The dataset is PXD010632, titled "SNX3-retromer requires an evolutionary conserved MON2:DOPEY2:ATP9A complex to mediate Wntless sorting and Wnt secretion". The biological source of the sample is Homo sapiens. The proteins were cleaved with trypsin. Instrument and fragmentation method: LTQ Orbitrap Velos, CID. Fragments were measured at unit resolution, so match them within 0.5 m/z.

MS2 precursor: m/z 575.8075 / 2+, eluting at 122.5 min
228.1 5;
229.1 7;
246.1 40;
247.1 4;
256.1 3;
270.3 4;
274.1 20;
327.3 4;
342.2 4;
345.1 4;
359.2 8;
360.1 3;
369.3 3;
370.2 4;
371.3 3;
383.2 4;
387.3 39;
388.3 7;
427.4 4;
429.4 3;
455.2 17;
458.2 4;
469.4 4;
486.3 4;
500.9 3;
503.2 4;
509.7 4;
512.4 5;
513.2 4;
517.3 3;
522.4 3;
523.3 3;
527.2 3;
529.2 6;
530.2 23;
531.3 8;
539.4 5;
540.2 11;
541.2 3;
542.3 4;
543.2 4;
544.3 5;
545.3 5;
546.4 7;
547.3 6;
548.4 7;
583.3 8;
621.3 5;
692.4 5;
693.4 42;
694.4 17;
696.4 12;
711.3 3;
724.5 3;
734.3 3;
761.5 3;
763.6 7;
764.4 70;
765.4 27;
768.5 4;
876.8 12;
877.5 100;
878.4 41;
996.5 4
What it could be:
1. C[Carbamidomethyl]LLAYFLDK[Label:13C(6)15N(2)]: 99%
Modifications: carbamidomethylation on C1 and a heavy SILAC label on K9
Elemental formula: C48[13C]6H83N9[15N]2O14S
Theoretical neutral mass: 1149.5984 Da
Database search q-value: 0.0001
Measured neutral mass: 1149.600 Da
Identified fragments: [(877.5, "y7"), (764.4, "y6"), (693.4, "y5"), (878.4, "y7 iso1"), (246.1, "a2"), (387.3, "b3"), (765.4, "y6 iso1"), (530.2, "y4"), (274.1, "b2"), (694.4, "y5 iso1"), (531.3, "y4 iso1"), (359.2, "a3"), (388.3, "b3 iso1"), (621.3, "b5"), (512.4, "y4-H2O"), (383.2, "y3"), (458.2, "b4"), (270.3, "y2"), (768.5, "b6"), (996.5, "b8"), (256.1, "b2-H2O"), (369.3, "b3-H2O")]